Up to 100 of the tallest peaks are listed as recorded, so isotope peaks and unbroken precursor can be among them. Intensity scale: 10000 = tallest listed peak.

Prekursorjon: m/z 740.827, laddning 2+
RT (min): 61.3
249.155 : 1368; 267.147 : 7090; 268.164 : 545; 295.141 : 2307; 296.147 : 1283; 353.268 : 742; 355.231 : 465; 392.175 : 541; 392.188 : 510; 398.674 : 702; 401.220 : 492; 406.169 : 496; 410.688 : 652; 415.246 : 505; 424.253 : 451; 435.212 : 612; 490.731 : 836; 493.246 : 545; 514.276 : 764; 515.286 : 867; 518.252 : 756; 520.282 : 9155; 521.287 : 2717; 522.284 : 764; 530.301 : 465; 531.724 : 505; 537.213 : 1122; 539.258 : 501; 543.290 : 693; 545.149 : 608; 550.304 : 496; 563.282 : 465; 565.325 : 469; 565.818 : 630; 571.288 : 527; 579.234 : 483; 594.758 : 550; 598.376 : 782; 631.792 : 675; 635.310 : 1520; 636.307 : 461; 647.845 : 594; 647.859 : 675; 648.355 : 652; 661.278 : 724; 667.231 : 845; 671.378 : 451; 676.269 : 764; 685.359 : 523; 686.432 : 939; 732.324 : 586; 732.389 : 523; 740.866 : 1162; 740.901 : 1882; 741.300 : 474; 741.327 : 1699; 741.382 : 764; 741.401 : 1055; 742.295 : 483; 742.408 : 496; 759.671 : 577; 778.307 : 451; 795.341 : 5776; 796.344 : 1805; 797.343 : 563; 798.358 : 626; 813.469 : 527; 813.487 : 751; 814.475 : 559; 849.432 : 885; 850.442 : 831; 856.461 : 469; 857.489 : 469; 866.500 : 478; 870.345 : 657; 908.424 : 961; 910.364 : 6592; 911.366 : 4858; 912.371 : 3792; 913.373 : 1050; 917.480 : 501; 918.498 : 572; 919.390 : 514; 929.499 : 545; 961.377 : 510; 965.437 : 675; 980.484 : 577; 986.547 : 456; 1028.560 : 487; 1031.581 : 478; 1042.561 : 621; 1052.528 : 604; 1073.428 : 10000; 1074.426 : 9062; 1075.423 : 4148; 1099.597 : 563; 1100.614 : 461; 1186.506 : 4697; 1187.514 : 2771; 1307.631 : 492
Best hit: FFIYDC[+57.0215]DPFTR 0.99
Share of listed intensity explained: 62%; Bonds covered: 6 of 10; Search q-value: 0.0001; Measured neutral mass: 1479.639 Da
Ion assignments: 1073.428 is y8 | 520.282 is y4 | 1074.426 is y8 13C | 267.147 is a2 | 910.364 is y7 | 795.341 is y6 | 911.366 is y7 13C | 1186.506 is y9 | 1075.423 is y8 13C2 | 912.371 is y7 13C2 | 1187.514 is y9 13C | 521.287 is y4 13C | 295.141 is b2 | 796.344 is y6 13C | 635.310 is y5 | 537.213 is y8^2 | 913.373 is y7 13C3 | 543.290 is a4 | 732.324 is precursor-NH3^2 | 797.343 is y6 13C2 | 571.288 is b4 | 961.377 is b7 | 778.307 is y6-NH3

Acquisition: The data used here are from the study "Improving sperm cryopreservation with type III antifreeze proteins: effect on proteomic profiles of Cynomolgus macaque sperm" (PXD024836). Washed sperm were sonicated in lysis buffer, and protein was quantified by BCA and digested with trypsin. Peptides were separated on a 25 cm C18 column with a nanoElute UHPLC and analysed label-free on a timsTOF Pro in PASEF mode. Recorded for this sample: organism: Macaca fascicularis; material: sperm. Peptides were produced with trypsin as the protease. Acquired on timsTOF Pro.